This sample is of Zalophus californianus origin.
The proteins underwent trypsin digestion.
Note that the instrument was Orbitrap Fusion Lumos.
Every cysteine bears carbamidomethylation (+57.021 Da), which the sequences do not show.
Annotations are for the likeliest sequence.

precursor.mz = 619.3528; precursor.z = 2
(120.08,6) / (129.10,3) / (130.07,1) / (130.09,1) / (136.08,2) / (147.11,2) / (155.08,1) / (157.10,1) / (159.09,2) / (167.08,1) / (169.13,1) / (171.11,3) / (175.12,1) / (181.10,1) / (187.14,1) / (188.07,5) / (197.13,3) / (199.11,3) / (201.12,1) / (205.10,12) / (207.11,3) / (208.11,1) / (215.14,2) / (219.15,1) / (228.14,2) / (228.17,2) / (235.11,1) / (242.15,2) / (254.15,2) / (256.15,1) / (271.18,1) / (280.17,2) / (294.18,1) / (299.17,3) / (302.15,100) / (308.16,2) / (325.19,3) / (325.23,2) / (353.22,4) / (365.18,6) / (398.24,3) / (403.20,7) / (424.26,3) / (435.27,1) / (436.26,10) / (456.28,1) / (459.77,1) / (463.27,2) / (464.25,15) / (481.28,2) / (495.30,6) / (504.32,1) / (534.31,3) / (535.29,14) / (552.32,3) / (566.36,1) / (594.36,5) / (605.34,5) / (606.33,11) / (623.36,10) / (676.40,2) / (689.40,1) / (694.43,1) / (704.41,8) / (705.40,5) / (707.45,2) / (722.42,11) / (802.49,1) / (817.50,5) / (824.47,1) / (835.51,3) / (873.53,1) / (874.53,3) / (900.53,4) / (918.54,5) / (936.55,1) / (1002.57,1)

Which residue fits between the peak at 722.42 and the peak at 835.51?
A gap of 113.09 fits leucine or isoleucine (L/I), residue mass 113.08.

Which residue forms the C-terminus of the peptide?
Tryptophan, written W.

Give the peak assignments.
205.10 y1
302.15 y2
403.20 y3
325.19 b3
481.28 b5
552.32 b6
623.36 b7
722.42 b8
835.51 b9
936.55 b10
208.11 b2-H2O
308.16 b3-NH3
365.18 b4-NH3
463.27 b5-H2O
464.25 b5-NH3
534.31 b6-H2O
535.29 b6-NH3
605.34 b7-H2O
606.33 b7-NH3
704.41 b8-H2O
817.50 b9-H2O
918.54 b10-H2O
694.43 a8
129.10 int. VG-CO
157.10 int. VG
169.13 int. PV-CO
171.11 int. VA
181.10 int. TP-H2O
187.14 int. IT-CO
197.13 int. PV
199.11 int. TP
215.14 int. IT
228.14 int. GVA
242.15 int. VAA
254.15 int. PVG
299.17 int. GVAA
353.22 int. PVGV
424.26 int. PVGVA
495.30 int. PVGVAA
159.09 imm W

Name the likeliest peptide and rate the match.
QPVGVAAVITPW, 0.99

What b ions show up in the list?
b3, b5, b6, b7, b8, b9 and b10.

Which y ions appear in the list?
y1, y2 and y3.